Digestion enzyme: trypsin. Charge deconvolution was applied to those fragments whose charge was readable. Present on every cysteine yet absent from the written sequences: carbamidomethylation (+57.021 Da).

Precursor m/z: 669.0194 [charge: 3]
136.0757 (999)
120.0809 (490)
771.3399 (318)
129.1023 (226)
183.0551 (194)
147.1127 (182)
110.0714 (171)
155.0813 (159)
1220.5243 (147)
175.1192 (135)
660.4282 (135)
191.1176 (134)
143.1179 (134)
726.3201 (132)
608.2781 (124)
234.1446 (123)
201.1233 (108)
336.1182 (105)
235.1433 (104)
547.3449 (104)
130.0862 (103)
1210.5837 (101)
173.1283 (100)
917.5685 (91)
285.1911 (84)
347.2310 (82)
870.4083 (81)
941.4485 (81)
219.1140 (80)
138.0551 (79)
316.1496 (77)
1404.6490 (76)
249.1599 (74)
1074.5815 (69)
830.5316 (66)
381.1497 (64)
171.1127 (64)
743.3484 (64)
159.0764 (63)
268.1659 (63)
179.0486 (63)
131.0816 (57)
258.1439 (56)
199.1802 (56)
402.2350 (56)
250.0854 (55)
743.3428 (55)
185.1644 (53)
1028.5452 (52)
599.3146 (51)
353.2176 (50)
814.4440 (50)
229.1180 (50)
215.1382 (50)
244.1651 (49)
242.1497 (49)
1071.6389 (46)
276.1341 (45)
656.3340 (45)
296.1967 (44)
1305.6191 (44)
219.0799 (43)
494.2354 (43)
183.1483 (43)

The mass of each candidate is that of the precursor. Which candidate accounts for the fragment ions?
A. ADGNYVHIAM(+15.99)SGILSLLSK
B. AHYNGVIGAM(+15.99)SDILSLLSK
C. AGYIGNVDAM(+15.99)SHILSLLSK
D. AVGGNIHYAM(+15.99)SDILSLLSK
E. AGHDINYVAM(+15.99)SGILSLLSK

E: AGHDINYVAM(+15.99)SGILSLLSK. b and y ions matched: 9 for A, 5 for B, 5 for C, 6 for D and 13 for E.

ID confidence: firm, 99%
Fragment matches:
147.1127	y1
234.1446	y2
347.2310	y3
547.3449	y5
660.4282	y6
830.5316	y8
917.5685	y9
381.1497	b4
494.2354	b5
608.2781	b6
771.3399	b7
870.4083	b8
941.4485	b9
129.1023	y1-H2O
130.0862	y1-NH3
1071.6389	y11-CH4SO
743.3484	a7
258.1439	internal SGI
110.0714	imm. H
136.0757	imm. Y